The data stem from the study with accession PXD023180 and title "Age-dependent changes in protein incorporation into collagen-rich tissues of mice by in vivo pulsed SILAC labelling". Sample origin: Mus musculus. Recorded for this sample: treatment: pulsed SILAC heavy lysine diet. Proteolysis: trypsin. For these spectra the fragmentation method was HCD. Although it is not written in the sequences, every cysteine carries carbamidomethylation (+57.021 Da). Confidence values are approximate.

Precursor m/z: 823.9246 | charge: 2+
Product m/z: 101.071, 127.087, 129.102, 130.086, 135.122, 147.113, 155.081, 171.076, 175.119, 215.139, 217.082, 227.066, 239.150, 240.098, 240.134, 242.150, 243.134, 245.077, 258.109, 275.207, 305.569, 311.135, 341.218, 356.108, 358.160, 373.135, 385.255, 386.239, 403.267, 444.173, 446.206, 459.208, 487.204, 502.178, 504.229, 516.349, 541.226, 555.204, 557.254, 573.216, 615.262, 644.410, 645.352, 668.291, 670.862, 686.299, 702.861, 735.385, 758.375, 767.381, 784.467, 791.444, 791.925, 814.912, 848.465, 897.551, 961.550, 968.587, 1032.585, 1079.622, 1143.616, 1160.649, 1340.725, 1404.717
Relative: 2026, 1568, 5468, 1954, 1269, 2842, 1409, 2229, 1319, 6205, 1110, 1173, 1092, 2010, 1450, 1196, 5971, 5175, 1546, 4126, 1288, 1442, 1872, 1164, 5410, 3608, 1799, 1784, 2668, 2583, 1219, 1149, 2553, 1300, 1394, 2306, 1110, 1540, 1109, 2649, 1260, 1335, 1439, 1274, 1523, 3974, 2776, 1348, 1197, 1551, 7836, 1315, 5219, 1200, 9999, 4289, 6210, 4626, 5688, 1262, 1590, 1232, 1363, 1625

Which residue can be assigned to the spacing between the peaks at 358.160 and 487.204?
Difference 129.044, in line with glutamate (E) (residue mass 129.043).

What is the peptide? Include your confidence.
IEDEQALGM(ox)QLQKK
Match probability: 99%

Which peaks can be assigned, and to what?
101.071 → imm Q
129.102 → y1-H2O
130.086 → y1-NH3
147.113 → y1
215.139 → a2
217.082 → internal ED-CO
227.066 → internal ED-H2O
240.098 → internal EQ-H2O
242.150 → internal QL
243.134 → b2
245.077 → internal ED
258.109 → internal EQ
275.207 → y2
358.160 → b3
373.135 → internal DEQ
385.255 → y3-H2O
386.239 → y3-NH3
403.267 → y3
444.173 → internal DEQA
446.206 → internal LGM(ox)Q
459.208 → a4
487.204 → b4
502.178 → internal EDEQ
516.349 → y4
615.262 → b5
644.410 → y5
645.352 → y11 2+
668.291 → b6-H2O
670.862 → y12-CH4SO 2+
686.299 → b6
702.861 → y12 2+
735.385 → y13-CH4SO 2+
758.375 → y13-H2O 2+
767.381 → y13 2+
784.467 → y7-CH4SO
791.444 → y6
791.925 → precursor-CH4SO 2+
814.912 → precursor-H2O 2+
848.465 → y7
897.551 → y8-CH4SO
961.550 → y8
968.587 → y9-CH4SO
1032.585 → y9
1143.616 → y10-NH3
1160.649 → y10
1404.717 → y12

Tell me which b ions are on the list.
b2, b3, b4, b5 and b6.

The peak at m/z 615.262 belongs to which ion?
The ion b5 gives the peak at m/z 615.262; it corresponds to the first 5 residues (IEDEQ), charge 1+.

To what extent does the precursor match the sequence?
The error is +0.1 ppm, given a calculated m/z of 823.9245.

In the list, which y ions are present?
y1, y2, y3, y4, y5, y6, y7, y8, y9, y10, y11, y12 and y13.